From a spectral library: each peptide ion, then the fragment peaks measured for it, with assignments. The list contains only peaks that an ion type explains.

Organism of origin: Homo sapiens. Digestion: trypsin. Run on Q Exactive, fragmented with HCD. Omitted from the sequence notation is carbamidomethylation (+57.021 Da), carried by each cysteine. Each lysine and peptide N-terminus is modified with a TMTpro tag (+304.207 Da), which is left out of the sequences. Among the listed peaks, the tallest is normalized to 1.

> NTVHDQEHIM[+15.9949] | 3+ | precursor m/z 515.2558
#1 mz[110.072] = 1.000 (H immonium)
#2 mz[520.305] = 0.281 (b(2))
#3 mz[419.257] = 0.197 (b(1))
#4 mz[166.053] = 0.172 (y(1))
#5 mz[619.374] = 0.171 (b(3))
#6 mz[564.784] = 0.132 (b(7)(2+))
#7 mz[500.263] = 0.126 (b(6)(2+))
#8 mz[510.194] = 0.123 (internal-HDQE)
#9 mz[436.234] = 0.111 (b(5)(2+))
#10 mz[492.310] = 0.082 (a(2))
#11 mz[102.055] = 0.076 (E immonium)
#12 mz[305.214] = 0.067 (tag ion)
#13 mz[253.093] = 0.066 (internal-HD)
#14 mz[591.379] = 0.062 (a(3))
#15 mz[502.295] = 0.061 (b(2)-H2O)
#16 mz[279.138] = 0.058 (y(2))
#17 mz[378.720] = 0.041 (b(4)(2+))
#18 mz[267.109] = 0.040 (internal-EH)
#19 mz[416.197] = 0.039 (y(3))
#20 mz[601.362] = 0.039 (b(3)-H2O)
#21 mz[215.139] = 0.038 (y(2)-CH4SO)
#22 mz[871.459] = 0.037 (b(5))
#23 mz[223.155] = 0.036 (internal-HI-CO)
#24 mz[101.071] = 0.036 (Q immonium)
#25 mz[251.150] = 0.035 (internal-HI)
#26 mz[1128.560] = 0.030 (b(7))
#27 mz[249.099] = 0.029 (internal-EH-H2O)
#28 mz[756.433] = 0.027 (b(4))
#29 mz[633.314] = 0.025 (b(8)(2+))
#30 mz[381.152] = 0.025 (internal-HDQ)
#31 mz[395.167] = 0.024 (internal-QEH)
Match probability: 99%

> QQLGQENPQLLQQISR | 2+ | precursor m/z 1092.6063
#1 mz[433.273] = 1.000 (b(1))
#2 mz[1082.631] = 0.810 (y(9))
#3 mz[561.331] = 0.791 (b(2))
#4 mz[1196.674] = 0.496 (y(10))
#5 mz[1510.797] = 0.482 (y(13))
#6 mz[674.415] = 0.432 (b(3))
#7 mz[1102.581] = 0.397 (b(7))
#8 mz[405.278] = 0.309 (a(1))
#9 mz[305.214] = 0.291 (tag ion)
#10 mz[175.119] = 0.289 (y(1))
#11 mz[631.352] = 0.288 (y(5))
#12 mz[226.119] = 0.275 (internal-PQ)
#13 mz[1623.881] = 0.266 (y(14))
#14 mz[744.436] = 0.253 (y(6))
#15 mz[731.436] = 0.227 (b(4))
#16 mz[859.494] = 0.220 (b(5))
#17 mz[533.337] = 0.213 (a(2))
#18 mz[339.202] = 0.207 (internal-PQL)
#19 mz[1325.719] = 0.200 (y(11))
#20 mz[262.151] = 0.190 (y(2))
#21 mz[988.537] = 0.190 (b(6))
#22 mz[503.294] = 0.183 (y(4))
#23 mz[1751.945] = 0.167 (y(15))
#24 mz[646.421] = 0.165 (a(3))
#25 mz[857.521] = 0.159 (y(7))
#26 mz[375.235] = 0.131 (y(3))
#27 mz[1084.097] = 0.126 (prec-NH3(2+))
#28 mz[1734.919] = 0.125 (y(15)-NH3)
#29 mz[1179.650] = 0.124 (y(10)-NH3)
#30 mz[242.150] = 0.114 (internal-QL)
#31 mz[1065.605] = 0.108 (y(9)-NH3)
#32 mz[370.208] = 0.107 (internal-LQQ)
#33 mz[1453.775] = 0.101 (y(12))
#34 mz[708.405] = 0.095 (internal-PQLLQQ)
#35 mz[452.288] = 0.090 (internal-PQLL)
#36 mz[580.345] = 0.088 (internal-PQLLQ)
#37 mz[831.499] = 0.084 (a(5))
#38 mz[101.071] = 0.084 (Q immonium)
#39 mz[245.124] = 0.078 (y(2)-NH3)
#40 mz[1085.555] = 0.075 (b(7)-NH3)
#41 mz[340.161] = 0.074 (internal-NPQ)
#42 mz[158.092] = 0.067 (y(1)-NH3)
#43 mz[257.124] = 0.067 (internal-QQ)
#44 mz[186.087] = 0.063 (internal-GQ)
#45 mz[960.547] = 0.059 (a(6))
Match probability: 99%

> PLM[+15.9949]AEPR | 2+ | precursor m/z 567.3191
#1 mz[272.172] = 1.000 (y(2))
#2 mz[535.320] = 0.405 (prec-CH4SO(2+))
#3 mz[175.119] = 0.256 (y(1))
#4 mz[255.145] = 0.219 (y(2)-NH3)
#5 mz[798.468] = 0.164 (b(5)-CH4SO)
#6 mz[515.351] = 0.153 (b(2))
#7 mz[598.388] = 0.093 (b(3)-CH4SO)
#8 mz[305.214] = 0.092 (tag ion)
#9 mz[669.425] = 0.090 (b(4)-CH4SO)
#10 mz[487.356] = 0.088 (a(2))
#11 mz[158.092] = 0.068 (y(1)-NH3)
#12 mz[112.087] = 0.062 (R-NH3 immonium)
#13 mz[472.251] = 0.055 (y(4))
#14 mz[662.387] = 0.039 (b(3))
#15 mz[102.055] = 0.038 (E immonium)
#16 mz[374.272] = 0.036 (a(1))
#17 mz[555.288] = 0.032 (y(5)-CH4SO)
#18 mz[254.161] = 0.031 (y(2)-H2O)
#19 mz[862.466] = 0.029 (b(5))
#20 mz[941.507] = 0.025 (b(6)-H2O)
#21 mz[733.426] = 0.021 (b(4))
Match probability: 98%

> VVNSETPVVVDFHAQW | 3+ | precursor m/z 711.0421
#1 mz[404.282] = 1.000 (b(1))
#2 mz[503.350] = 0.739 (b(2))
#3 mz[110.071] = 0.656 (H immonium)
#4 mz[617.393] = 0.632 (b(3))
#5 mz[120.081] = 0.463 (F immonium)
#6 mz[833.467] = 0.434 (b(5))
#7 mz[704.426] = 0.339 (b(4))
#8 mz[102.055] = 0.334 (E immonium)
#9 mz[376.287] = 0.300 (a(1))
#10 mz[305.214] = 0.280 (tag ion)
#11 mz[686.414] = 0.225 (b(4)-H2O)
#12 mz[934.515] = 0.212 (b(6))
#13 mz[400.161] = 0.194 (internal-DFH)
#14 mz[296.196] = 0.181 (internal-PVV)
#15 mz[541.251] = 0.175 (y(4))
#16 mz[356.171] = 0.166 (internal-FHA)
#17 mz[916.504] = 0.157 (b(6)-H2O)
#18 mz[471.198] = 0.133 (internal-DFHA)
#19 mz[159.091] = 0.130 (W immonium)
#20 mz[499.228] = 0.117 (internal-VDFH)
#21 mz[805.475] = 0.114 (a(5))
#22 mz[1001.484] = 0.106 (y(8))
#23 mz[315.145] = 0.104 (y(2)-H2O)
#24 mz[316.129] = 0.100 (y(2)-NH3)
#25 mz[337.162] = 0.097 (internal-HAQ)
#26 mz[510.291] = 0.096 (internal-PVVVD)
#27 mz[314.170] = 0.094 (internal-VVD)
#28 mz[688.319] = 0.093 (y(5))
#29 mz[101.071] = 0.085 (Q immonium)
#30 mz[676.431] = 0.083 (a(4))
Match probability: 99%